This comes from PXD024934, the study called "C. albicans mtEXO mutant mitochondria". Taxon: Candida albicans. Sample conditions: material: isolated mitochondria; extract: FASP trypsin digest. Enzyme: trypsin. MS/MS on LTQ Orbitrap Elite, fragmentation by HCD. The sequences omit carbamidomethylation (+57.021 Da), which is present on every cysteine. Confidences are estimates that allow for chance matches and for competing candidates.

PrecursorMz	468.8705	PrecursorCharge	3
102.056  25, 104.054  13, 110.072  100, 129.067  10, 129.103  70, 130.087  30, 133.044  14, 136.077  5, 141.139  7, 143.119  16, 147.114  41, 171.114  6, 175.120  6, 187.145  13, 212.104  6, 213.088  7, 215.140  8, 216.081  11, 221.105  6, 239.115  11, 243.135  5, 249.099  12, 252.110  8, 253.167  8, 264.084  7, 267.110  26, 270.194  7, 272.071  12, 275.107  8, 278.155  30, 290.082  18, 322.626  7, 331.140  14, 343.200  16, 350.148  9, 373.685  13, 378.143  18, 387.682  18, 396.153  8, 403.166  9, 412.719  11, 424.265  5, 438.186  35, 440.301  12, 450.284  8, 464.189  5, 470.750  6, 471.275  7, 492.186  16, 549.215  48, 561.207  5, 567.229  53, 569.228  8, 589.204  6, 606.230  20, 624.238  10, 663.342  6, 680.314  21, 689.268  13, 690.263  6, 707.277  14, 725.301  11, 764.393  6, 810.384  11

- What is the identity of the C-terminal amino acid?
  K (lysine).

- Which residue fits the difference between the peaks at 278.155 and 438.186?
  The residue matching the gap of 160.031 is cysteine (C) with carbamidomethylation, residue mass 160.031.

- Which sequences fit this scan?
  EEHNGGTLECMK (very likely)

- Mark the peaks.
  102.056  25 a1+, 104.054  13 imm(M), 110.072  100 imm(H), 129.067  10 ?, 129.103  70 y1-H2O+, 130.087  30 y1-NH3+, 133.044  14 imm(C(cam)), 136.077  5 ?, 141.139  7 ?, 143.119  16 ?, 147.114  41 y1+, 171.114  6 ?, 175.120  6 ?, 187.145  13 internal TL-CO, 212.104  6 ?, 213.088  7 ?, 215.140  8 internal TL, 216.081  11 ?, 221.105  6 ?, 239.115  11 internal EH-CO, 243.135  5 internal LE, 249.099  12 internal EH-H2O, 252.110  8 internal HN, 253.167  8 ?, 264.084  7 ?, 267.110  26 internal EH, 270.194  7 ?, 272.071  12 internal EC-H2O, 275.107  8 b5-H2O++, 278.155  30 y2+, 290.082  18 internal EC, 322.626  7 ?, 331.140  14 ?, 343.200  16 ?, 350.148  9 ?, 373.685  13 ?, 378.143  18 b3-H2O+, 387.682  18 ?, 396.153  8 b3+, 403.166  9 internal LEC, 412.719  11 ?, 424.265  5 ?, 438.186  35 y3+, 440.301  12 ?, 450.284  8 ?, 464.189  5 ?, 470.750  6 ?, 471.275  7 ?, 492.186  16 b4-H2O+, 549.215  48 y4-H2O+, 561.207  5 ?, 567.229  53 y4+, 569.228  8 ?, 589.204  6 ?, 606.230  20 b6-H2O+, 624.238  10 b6+, 663.342  6 ?, 680.314  21 y5+, 689.268  13 ?, 690.263  6 ?, 707.277  14 b7-H2O+, 725.301  11 ?, 764.393  6 ?, 810.384  11 ?

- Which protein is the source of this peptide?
  NADH-ubiquinone oxidoreductase (CAALFM_CR02620CA, Q5A222), residues 62 to 73.

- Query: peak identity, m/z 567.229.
  m/z 567.229 is labelled y4+, which refers to the last 4 residues (ECMK), charge 1+.